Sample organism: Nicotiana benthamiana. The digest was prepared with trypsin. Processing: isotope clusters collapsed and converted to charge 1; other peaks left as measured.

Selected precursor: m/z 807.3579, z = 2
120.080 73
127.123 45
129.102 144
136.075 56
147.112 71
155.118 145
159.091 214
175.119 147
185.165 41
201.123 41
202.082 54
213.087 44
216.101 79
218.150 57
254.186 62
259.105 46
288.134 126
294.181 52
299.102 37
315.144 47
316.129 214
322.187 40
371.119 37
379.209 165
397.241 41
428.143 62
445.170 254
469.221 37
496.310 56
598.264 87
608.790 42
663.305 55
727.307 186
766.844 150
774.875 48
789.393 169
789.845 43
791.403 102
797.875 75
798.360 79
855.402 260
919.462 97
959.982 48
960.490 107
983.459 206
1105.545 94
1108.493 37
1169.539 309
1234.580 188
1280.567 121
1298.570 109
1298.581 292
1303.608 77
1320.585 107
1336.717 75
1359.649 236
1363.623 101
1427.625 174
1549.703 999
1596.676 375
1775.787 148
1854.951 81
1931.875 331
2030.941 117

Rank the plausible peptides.
WEEWQKEEM[+15.9949]FR 0.99

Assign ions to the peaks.
y(1) (175.119); y(2) (322.187); y(3) (469.221); y(4) (598.264); y(5) (727.307); y(6) (855.402); y(7) (983.459); y(8) (1169.539); y(9) (1298.581); y(10) (1427.625); b(2) (316.129); b(3) (445.170); y(5)-CH4SO (663.305); y(6)-CH4SO (791.403); y(7)-CH4SO (919.462); y(8)-CH4SO (1105.545); y(9)-CH4SO (1234.580); y(9)-H2O (1280.567); y(10)-CH4SO (1363.623); a(2) (288.134); imm(F) (120.080); imm(W) (159.091)